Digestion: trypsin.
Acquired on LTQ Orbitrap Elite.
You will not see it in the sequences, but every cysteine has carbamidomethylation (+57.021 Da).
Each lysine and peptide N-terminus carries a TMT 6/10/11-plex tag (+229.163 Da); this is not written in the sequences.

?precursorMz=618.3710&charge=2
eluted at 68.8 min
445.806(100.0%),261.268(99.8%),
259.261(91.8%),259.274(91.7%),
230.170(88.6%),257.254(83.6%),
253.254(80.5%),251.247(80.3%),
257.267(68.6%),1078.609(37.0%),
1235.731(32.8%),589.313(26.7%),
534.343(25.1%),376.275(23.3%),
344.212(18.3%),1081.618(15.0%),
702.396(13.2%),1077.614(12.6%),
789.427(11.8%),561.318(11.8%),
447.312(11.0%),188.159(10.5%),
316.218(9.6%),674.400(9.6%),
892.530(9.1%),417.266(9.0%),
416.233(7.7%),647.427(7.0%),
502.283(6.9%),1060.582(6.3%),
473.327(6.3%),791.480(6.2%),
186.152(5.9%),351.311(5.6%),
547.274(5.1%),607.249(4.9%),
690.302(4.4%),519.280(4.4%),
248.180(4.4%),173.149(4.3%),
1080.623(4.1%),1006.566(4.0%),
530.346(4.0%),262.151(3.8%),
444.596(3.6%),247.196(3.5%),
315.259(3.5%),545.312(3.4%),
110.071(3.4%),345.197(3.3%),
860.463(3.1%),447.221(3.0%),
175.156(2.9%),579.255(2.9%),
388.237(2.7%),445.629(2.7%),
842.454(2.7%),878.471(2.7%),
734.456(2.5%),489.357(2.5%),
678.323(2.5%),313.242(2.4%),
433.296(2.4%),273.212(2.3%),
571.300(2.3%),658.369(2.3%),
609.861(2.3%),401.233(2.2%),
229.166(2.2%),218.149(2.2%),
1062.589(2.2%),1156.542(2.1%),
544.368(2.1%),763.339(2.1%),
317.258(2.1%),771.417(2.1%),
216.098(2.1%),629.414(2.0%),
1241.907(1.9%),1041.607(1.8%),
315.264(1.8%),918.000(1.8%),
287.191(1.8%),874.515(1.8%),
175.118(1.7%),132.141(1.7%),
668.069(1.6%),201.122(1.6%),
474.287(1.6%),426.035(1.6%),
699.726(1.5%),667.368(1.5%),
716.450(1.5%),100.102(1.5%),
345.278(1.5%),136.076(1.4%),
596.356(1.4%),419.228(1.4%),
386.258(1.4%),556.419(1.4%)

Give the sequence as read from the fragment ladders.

A precursor at m/z 618.3710 with charge 2+ means a neutral mass of 1234.727 Da.

y ions read from the C-terminal end; the starting point is water plus a proton (19.018):
y1 376.275: +357.257 = K(+229.16)
y2 447.312: +71.037 = A
y3 534.343: +87.031 = S
y4 647.427: +113.084 = L/I
y5 734.456: +87.029 = S
y6 791.480: +57.024 = G
y7 892.530: +101.050 = T
Subtracting the last y ion from MH+: 343.20 = N with the terminal +229.16

b-ion ladder, read starting at the N-terminus, from a single proton (1.007):
b1 344.212: +343.205 = N with the terminal +229.16
b3 502.283: +158.071 = tentatively A + S, or G + T, order unknown
b4 589.313: +87.030 = S
b5 702.396: +113.083 = L/I
b6 789.427: +87.031 = S
b7 860.463: +71.036 = A
What remains between the final b ion and the whole peptide (MH+, less water)? 357.26 = K(+229.16)

Matched peptide: NTGSISAK. Calculated mass: 1234.729 Da. The ladders do not distinguish L from I.

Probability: 99%
Labelled peaks: whole tag (230.170) | a1 (316.218) | b1 (344.212) | y1 (376.275) | a2 (417.266) | y2 (447.312) | a3 (474.287) | b3 (502.283) | y3 (534.343) | a4 (561.318) | b4-H2O (571.300) | b4 (589.313) | precursor-NH3++ (609.861) | y4-H2O (629.414) | y4 (647.427) | a5 (674.400) | b5 (702.396) | y5-H2O (716.450) | y5 (734.456) | b6-H2O (771.417) | b6 (789.427) | y6 (791.480) | b7-H2O (842.454) | b7 (860.463) | y7-H2O (874.515) | y7 (892.530) | precursor (1235.731)